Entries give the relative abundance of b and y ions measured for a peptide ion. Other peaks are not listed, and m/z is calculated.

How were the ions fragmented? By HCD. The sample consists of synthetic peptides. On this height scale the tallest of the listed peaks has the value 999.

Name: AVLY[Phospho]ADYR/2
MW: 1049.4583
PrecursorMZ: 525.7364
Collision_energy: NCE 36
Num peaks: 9
171.113 240 b2
175.119 210 y1
284.197 20 b3
338.182 999 y2
440.684 110 y6^2
453.209 50 y3
524.246 190 y4
767.276 420 y5
880.360 440 y6

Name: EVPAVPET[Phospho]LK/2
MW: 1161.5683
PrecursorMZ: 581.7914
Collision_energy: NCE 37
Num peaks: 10
147.113 200 y1
229.118 140 b2
260.197 100 y2
334.157 20 y5^2
397.208 40 b4
467.736 100 y8^2
667.306 999 y5
766.375 190 y6
837.412 180 y7
934.465 150 y8

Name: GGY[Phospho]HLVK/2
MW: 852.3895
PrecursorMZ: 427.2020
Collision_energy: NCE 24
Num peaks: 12
115.050 30 b2
147.113 999 y1
246.181 360 y2
358.080 90 b3
359.265 170 y3
370.181 210 y5^2
398.691 310 y6^2
495.139 220 b4
496.324 110 y4
608.223 639 b5
707.291 939 b6
739.354 40 y5

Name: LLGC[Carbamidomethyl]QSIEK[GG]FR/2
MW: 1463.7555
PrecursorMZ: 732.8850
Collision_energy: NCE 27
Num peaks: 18
175.119 180 y1
227.175 340 b2
284.197 80 b3
322.187 250 y2
444.228 100 b4
564.325 280 y3
572.286 60 b5
591.290 210 y8^2
619.801 789 y9^2
676.343 519 y10^2
693.368 729 y4
806.452 340 y5
893.484 999 y6
901.445 50 b8
1021.543 639 y7
1143.583 60 b9
1181.573 130 y8
1238.595 989 y9

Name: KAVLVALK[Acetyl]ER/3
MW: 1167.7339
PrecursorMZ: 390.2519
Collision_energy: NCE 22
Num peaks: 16
175.119 50 y1
237.637 70 y3^2
256.184 30 b5^2
291.702 40 b6^2
294.179 280 y4^2
299.208 60 b3
304.162 280 y2
329.698 220 y5^2
412.292 659 b4
474.267 999 y3
511.360 669 b5
582.397 619 b6
587.351 709 y4
658.388 619 y5
695.481 80 b7
757.457 10 y6

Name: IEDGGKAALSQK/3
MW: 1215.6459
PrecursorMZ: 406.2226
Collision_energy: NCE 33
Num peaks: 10
147.113 999 y1
243.134 190 b2
275.171 100 y2
362.203 490 y3
430.253 809 y9^2
475.287 310 y4
487.767 809 y10^2
546.325 420 y5
552.288 170 y11^2
617.362 789 y6

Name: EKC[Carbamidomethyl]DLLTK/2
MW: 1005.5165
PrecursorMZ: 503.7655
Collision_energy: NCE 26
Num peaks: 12
147.113 375 y1
248.160 406 y2
258.145 31 b2
361.245 156 y3
418.175 62 b3
439.244 343 y7^2
474.329 219 y4
533.202 62 b4
589.356 219 y5
749.386 999 y6
759.371 62 b6
860.418 62 b7

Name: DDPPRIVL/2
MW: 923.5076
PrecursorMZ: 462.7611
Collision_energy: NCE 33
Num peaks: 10
132.102 110 y1
231.061 150 b2
231.170 30 y2
299.208 30 y5^2
347.734 999 y6^2
500.355 50 y4
581.268 30 b5
597.408 869 y5
694.461 619 y6
793.420 20 b7

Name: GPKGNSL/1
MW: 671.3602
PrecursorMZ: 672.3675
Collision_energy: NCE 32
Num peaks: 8
155.081 859 b2
219.134 50 y2
283.176 999 b3
340.198 799 b4
454.241 839 b5
518.293 559 y5
541.273 719 b6
615.346 380 y6

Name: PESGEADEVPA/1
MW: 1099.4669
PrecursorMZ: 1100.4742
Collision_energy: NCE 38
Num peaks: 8
187.108 190 y2
227.103 999 b2
314.135 519 b3
371.156 230 b4
500.199 440 b5
571.236 470 b6
686.263 579 b7
815.305 190 b8

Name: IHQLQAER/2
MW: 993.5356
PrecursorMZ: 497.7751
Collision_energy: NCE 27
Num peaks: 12
175.119 80 y1
251.150 629 b2
375.199 40 y3
379.209 200 b3
441.233 999 y7^2
492.293 40 b4
503.257 80 y4
616.341 270 y5
620.352 20 b5
744.400 979 y6
820.431 20 b7
881.459 20 y7

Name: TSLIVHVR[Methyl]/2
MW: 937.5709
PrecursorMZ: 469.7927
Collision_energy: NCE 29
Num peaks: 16
189.087 190 b2
189.135 100 y1
262.669 100 y4^2
288.203 80 y2
302.171 230 b3
319.211 160 y5^2
375.753 260 y6^2
415.255 80 b4
419.269 160 y7^2
425.262 450 y3
514.324 10 b5
524.330 999 y4
637.414 709 y5
651.382 20 b6
750.498 350 y6
837.531 70 y7

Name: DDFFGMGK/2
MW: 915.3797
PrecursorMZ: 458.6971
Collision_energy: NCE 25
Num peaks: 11
147.113 50 y1
204.134 220 y2
231.061 440 b2
335.175 70 y3
343.670 130 y6^2
378.130 170 b3
392.196 749 y4
539.265 999 y5
582.219 20 b5
686.333 879 y6
801.360 60 y7